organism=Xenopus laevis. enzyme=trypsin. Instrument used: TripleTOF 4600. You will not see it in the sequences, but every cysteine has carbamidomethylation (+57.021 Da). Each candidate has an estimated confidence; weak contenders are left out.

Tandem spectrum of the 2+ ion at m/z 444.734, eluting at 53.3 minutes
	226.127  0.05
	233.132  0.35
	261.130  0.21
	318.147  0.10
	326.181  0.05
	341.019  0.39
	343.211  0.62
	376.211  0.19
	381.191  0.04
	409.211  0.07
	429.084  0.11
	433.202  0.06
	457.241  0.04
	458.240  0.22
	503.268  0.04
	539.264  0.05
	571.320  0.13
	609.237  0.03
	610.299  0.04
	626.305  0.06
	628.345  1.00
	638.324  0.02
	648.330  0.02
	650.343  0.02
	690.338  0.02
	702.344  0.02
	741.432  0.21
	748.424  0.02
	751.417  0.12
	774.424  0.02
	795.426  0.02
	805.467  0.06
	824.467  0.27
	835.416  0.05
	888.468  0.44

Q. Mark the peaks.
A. {"233.132": "a2", "261.130": "b2", "318.147": "b3", "326.181": "y3-17", "343.211": "y3", "458.240": "y4", "571.320": "y5", "628.345": "y6", "741.432": "y7", "888.468": "precursor"}

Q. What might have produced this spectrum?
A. M(+15.99)LGIDPAR
Match probability: 0.99
Other possibilities: nothing close

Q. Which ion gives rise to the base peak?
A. That peak, m/z 628.345, is y6: the last 6 residues (GIDPAR), charge 1+.